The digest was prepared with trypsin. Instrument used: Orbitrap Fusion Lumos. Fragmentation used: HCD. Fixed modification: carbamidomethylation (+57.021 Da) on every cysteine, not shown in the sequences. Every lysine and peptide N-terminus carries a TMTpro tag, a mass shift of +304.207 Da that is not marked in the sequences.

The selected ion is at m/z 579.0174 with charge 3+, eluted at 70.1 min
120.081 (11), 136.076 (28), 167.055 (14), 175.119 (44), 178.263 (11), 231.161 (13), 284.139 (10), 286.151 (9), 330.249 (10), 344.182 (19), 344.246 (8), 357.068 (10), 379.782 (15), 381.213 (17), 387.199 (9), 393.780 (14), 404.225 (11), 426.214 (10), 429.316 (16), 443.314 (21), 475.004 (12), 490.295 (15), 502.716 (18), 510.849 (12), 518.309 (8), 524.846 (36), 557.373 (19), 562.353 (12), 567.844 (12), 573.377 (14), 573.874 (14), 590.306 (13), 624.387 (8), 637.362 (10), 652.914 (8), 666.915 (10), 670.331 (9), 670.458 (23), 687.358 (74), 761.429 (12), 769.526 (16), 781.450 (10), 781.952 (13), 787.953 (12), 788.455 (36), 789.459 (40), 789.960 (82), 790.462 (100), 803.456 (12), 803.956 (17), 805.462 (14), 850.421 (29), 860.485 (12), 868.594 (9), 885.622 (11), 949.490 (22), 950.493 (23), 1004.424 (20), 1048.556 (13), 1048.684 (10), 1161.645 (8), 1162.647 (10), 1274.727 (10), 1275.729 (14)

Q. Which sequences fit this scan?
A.
1. RLLVVYPWTQR	0.99

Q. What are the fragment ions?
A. 175.12 is y1, 404.23 is y3, 590.31 is y4, 687.36 is y5, 344.18 is y5++, 850.42 is y6, 949.49 is y7, 1048.56 is y8, 1161.65 is y9, 1274.73 is y10, 231.16 is b1++, 344.25 is b3++, 393.78 is b4++, 885.62 is b5, 443.31 is b5++, 1048.68 is b6, 524.85 is b6++, 573.38 is b7++, 286.15 is y2-NH3, 387.20 is y3-NH3, 670.33 is y5-NH3, 557.37 is b2-NH3, 670.46 is b3-NH3, 769.53 is b4-NH3, 868.59 is b5-NH3, 284.14 is internal PW, 136.08 is Y immonium, 573.87 is b7++ 13C, 950.49 is y7 13C, 1162.65 is y9 13C, 1275.73 is y10 13C

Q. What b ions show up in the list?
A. b1, b3, b4, b5, b6 and b7.

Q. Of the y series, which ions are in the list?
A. y1, y3, y4, y5, y6, y7, y8, y9 and y10.

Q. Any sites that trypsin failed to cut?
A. Number missed: 1, directly after R1.

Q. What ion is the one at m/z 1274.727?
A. The peak at m/z 1274.727 belongs to y10, i.e. the last 10 residues (LLVVYPWTQR), charge 1+.